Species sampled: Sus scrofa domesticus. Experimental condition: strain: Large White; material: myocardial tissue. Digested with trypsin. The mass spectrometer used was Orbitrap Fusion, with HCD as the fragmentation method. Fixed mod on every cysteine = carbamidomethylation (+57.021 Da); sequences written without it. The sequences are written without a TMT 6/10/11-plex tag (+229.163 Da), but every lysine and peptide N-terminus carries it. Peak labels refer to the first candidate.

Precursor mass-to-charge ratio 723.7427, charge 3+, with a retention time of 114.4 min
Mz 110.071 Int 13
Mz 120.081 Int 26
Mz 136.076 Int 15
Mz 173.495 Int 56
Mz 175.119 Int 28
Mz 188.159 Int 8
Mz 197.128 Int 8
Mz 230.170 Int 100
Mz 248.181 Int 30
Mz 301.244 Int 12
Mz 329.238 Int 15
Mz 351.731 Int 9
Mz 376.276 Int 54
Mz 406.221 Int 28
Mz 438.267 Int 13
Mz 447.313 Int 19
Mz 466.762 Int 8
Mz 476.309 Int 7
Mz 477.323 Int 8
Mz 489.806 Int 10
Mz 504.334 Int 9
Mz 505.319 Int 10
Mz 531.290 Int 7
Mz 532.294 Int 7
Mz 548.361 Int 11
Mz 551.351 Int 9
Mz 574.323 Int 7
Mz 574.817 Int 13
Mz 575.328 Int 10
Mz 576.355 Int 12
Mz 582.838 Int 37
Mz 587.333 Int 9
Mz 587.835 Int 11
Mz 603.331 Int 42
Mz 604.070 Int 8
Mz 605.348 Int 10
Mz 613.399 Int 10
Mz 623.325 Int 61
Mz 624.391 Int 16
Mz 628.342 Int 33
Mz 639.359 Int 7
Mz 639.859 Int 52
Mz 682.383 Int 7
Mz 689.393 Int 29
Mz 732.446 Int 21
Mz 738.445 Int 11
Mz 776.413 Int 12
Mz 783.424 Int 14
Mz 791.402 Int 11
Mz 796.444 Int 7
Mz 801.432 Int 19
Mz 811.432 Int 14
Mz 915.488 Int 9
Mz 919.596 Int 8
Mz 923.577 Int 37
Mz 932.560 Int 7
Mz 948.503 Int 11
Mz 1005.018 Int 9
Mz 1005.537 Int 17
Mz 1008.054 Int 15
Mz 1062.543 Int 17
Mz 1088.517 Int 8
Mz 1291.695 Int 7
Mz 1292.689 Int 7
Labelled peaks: 376.28 y1 +K; 505.32 y2 +E; 576.36 y3 +A; 438.27 b2 +AH; 551.35 b3 +I; 811.43 b5 +ME; 406.22 b5++; 801.43 y13-NH3++; 574.32 b8-H2O++; 574.82 b8-NH3++; 110.07 immonium H; 230.17 tag ion
Proposed peptide: AHIMEIQLNGGTVAEK
Assignment confidence: 0.90
Modifications: only the fixed ones
Molecular formula: C89[13C]8H163N23[15N]2O28S
Calculated mass: 2168.2029 Da
Mass error: +1.5 ppm
Intensity explained: 25%
Backbone bonds with an ion: 6 of 15
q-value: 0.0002
Species: Sus scrofa
Measured neutral mass: 2168.206 Da
Order not shown by the fragments: A1-H2, M4-E5, I6-V13